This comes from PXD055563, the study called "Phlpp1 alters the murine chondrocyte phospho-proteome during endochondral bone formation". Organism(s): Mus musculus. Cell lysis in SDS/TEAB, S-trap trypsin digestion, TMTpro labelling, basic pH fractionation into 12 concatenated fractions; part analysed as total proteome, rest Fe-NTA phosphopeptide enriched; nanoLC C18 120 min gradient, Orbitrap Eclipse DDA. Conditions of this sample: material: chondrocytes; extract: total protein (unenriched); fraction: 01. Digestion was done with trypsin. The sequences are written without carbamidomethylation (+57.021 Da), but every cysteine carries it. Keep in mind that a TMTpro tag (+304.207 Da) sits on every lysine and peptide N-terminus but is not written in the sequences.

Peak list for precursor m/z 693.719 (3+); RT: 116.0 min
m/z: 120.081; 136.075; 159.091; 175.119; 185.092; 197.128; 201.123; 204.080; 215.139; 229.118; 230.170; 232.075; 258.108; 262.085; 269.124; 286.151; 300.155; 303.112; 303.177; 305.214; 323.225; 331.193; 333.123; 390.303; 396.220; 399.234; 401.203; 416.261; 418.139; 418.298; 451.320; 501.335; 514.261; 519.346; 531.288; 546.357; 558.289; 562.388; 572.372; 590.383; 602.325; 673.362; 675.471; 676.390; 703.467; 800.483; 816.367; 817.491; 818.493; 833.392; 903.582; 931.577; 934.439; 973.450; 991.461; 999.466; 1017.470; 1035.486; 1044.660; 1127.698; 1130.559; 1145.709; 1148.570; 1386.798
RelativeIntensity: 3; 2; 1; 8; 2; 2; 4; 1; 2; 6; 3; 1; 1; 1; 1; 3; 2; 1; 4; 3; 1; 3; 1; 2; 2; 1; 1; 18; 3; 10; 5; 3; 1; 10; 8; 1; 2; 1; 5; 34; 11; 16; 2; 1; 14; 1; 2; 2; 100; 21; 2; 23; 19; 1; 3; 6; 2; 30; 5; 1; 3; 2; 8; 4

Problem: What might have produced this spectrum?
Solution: LTAIDILTTCAADIQR
Chance of being right: 0.99

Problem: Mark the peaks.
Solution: {"y1": 175.12, "internal LT-H2O": 197.13, "internal ID-CO": 201.12, "internal CA-CO": 204.08, "internal LT": 215.14, "internal ID": 229.12, "internal CA": 232.08, "internal AAD": 258.11, "internal TC": 262.09, "y2-NH3": 286.15, "internal AID": 300.16, "internal CAA": 303.11, "y2": 303.18, "tag ion": 305.21, "internal TCA": 333.12, "a1": 390.30, "y3-NH3": 399.23, "internal TAID": 401.20, "y3": 416.26, "internal CAAD": 418.14, "b1": 418.30, "b2-H2O": 501.34, "y4-NH3": 514.26, "b2": 519.35, "y4": 531.29, "a3": 562.39, "b3-H2O": 572.37, "b3": 590.38, "y5": 602.33, "y6": 673.36, "a4": 675.47, "b4": 703.47, "b5-H2O": 800.48, "y7-NH3": 816.37, "b5": 818.49, "y7": 833.39, "a6": 903.58, "b6": 931.58, "y8": 934.44, "y9-H2O": 1017.47, "y9": 1035.49, "b7": 1044.66, "b8-H2O": 1127.70, "y10-H2O": 1130.56, "b8": 1145.71, "y10": 1148.57}